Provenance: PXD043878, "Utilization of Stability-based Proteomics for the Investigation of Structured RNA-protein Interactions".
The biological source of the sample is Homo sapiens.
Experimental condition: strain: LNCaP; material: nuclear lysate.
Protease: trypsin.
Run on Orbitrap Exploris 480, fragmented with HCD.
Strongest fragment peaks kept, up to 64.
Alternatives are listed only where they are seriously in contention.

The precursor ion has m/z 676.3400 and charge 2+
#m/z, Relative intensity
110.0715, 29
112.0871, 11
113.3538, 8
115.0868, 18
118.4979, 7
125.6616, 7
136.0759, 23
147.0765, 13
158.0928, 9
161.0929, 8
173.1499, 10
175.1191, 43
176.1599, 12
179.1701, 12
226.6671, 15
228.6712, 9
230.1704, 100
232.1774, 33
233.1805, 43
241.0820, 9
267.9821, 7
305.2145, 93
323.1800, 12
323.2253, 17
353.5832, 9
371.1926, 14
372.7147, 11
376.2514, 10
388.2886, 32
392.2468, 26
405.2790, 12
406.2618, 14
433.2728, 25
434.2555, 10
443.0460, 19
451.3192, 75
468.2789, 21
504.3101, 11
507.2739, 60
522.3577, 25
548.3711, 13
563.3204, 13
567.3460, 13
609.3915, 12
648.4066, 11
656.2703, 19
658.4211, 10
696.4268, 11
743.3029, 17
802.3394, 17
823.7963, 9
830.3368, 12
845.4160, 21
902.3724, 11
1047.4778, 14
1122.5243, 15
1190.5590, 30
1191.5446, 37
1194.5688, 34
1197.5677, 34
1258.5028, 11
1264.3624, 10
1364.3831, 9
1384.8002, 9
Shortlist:
* [+304.2071]-SDC[+45.9877]SSAK[+304.2071]	very strong
Modified residues: a TMTpro tag on the N-terminus, methylthio (MMTS) blocking on C3 and a TMTpro tag on K7 | Chemical formula: C42[13C]14H96N10[15N]4O19S2 | Calculated mass: 1350.6769 Da | Error: -8.4 ppm | Bonds covered: 6 of 6 | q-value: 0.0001 | Source protein: Peptidyl-prolyl cis-trans isomerase NIMA-interacting 1 (PIN1, Q13526) | Species: Homo sapiens | Neutral mass: 1350.665 Da | Termini: one end was not made by the enzyme | Stretches of unproven order: none
Ions assigned: 305.2145 = tag ion, 392.2468 = b1+, 451.3192 = y1+, 507.2739 = b2+, 522.3577 = y2+, 609.3915 = y3+, 656.2703 = b3+, 696.4268 = y4+, 743.3029 = b4+, 802.3394 = a5+, 830.3368 = b5+, 845.4160 = y5+